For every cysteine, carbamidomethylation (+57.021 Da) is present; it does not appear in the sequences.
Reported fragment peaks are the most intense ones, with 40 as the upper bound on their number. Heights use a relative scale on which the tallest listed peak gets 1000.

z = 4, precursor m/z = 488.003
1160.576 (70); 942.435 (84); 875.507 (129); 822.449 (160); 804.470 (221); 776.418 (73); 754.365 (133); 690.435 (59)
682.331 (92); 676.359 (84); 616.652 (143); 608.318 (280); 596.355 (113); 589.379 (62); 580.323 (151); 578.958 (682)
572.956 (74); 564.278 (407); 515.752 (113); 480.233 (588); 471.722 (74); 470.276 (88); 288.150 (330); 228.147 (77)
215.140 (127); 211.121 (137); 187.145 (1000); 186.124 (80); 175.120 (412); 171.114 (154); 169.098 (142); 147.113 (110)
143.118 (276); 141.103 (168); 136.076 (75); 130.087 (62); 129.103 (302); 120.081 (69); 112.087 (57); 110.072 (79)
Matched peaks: 175.120 (y1+), 288.150 (y4++), 480.233 (y8++), 515.752 (y9++), 564.278 (y10++), 754.365 (y14++), 578.958 (y16+++), 616.652 (y17+++), 215.140 (b2+), 596.355 (b6+), 822.449 (b8+), 942.435 (y8-NH3+), 471.722 (y8-NH3++), 187.145 (a2+), 141.103 (PA-CO internal), 169.098 (PA internal), 228.147 (AR internal), 112.087 (Imm-R-NH3)
What it could be: {"TLARPGPEPAPATDERDR": "99%"}
Formula: C81H133N27O29
Matched intensity: 64%
Bond coverage: 9 of 17
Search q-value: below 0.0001
Measured neutral mass: 1947.983 Da
Residues whose order the peaks leave open: A3-R4, P5-G6, P7-E8, P11-D14, E15-D17

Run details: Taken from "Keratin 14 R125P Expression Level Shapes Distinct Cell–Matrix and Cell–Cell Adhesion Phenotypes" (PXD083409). Source organism: Homo sapiens. Recorded for this sample: material: integrin adhesion complexes from keratinocytes; time: 72 h culture; extract: DTBP-crosslinked integrin adhesion complex isolation, in-gel trypsin digestion. Enzyme: trypsin. Run on Q Exactive HF.